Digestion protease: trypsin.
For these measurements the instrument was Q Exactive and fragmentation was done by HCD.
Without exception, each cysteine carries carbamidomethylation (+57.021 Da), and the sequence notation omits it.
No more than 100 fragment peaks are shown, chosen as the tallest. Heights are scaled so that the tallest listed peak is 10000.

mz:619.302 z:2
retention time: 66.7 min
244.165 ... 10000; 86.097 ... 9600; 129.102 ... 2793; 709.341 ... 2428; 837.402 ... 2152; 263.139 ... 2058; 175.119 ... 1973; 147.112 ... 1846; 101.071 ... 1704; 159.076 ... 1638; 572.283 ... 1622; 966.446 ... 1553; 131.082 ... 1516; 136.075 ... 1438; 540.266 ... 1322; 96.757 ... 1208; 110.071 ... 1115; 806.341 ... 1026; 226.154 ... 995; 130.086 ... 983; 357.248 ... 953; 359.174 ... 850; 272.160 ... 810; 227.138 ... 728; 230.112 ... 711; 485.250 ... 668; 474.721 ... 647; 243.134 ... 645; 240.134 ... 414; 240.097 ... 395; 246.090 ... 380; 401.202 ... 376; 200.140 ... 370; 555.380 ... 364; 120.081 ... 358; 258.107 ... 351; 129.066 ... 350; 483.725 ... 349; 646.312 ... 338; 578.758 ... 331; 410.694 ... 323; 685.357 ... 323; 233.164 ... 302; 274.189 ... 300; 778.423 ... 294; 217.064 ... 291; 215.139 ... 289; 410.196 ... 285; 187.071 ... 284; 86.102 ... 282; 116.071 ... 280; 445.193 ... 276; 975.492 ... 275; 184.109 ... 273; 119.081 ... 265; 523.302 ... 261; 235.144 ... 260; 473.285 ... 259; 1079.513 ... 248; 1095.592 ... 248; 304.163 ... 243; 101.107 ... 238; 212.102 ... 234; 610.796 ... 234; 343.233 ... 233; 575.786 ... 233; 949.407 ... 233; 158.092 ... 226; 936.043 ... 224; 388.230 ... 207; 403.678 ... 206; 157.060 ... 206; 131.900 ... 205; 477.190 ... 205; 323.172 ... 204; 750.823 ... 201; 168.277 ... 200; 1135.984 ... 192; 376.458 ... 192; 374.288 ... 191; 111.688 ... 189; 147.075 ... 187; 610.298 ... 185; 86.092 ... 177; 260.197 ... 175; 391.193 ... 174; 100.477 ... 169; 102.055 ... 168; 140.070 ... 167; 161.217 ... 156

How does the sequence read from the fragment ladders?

The precursor at m/z 619.302, charge 2+, has a neutral mass of 1236.589 Da.

In the y series, reading runs from the C-terminus and begins at water plus a proton (19.018):
y1 175.119: +156.101 = R
y3 485.250: +310.131 = possibly F + Y
y4 572.283: +87.033 = S
y5 709.341: +137.058 = H
y6 837.402: +128.061 = Q
y7 966.446: +129.044 = E
The last y ion falls 271.15 short of MH+, which corresponds to a gap of unknown composition

b ladder (N-terminus first), start = proton (1.007):
b2 159.076: +158.069 = possibly A + S, or G + T
b3 272.160: +113.084 = L/I
b4 401.202: +129.042 = E

Sequence with mass gaps: {158.069}LEQHS{310.131}R. Each L may be isoleucine.

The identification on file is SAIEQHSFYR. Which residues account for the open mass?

158.069 Da is SA, whose residues add up to 158.069.
310.131 Da is FY, whose residues add up to 310.132.
Whole peptide: calculated 1236.589 Da, measured 1236.589.

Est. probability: 99%
Annotation:
86.097 imm(L/I)
101.071 imm(Q)
102.055 imm(E)
110.071 imm(H)
120.081 imm(F)
131.082 a2
136.075 imm(Y)
158.092 y1-17
159.076 b2
175.119 y1
215.139 int(IE-28)
230.112 int(EQ-28)
240.097 int(EQ-18)
243.134 int(IE)
244.165 a3
258.107 int(EQ)
272.160 b3
401.202 b4
410.196 y6-18(2+)
410.694 y6-17(2+)
474.721 y7-18(2+)
483.725 y7(2+)
485.250 y3
540.266 y8(2+)
572.283 y4
575.786 y9(2+)
610.298 prec-18(2+)
610.796 prec-18(2+) M+1
709.341 y5
837.402 y6
949.407 y7-17
966.446 y7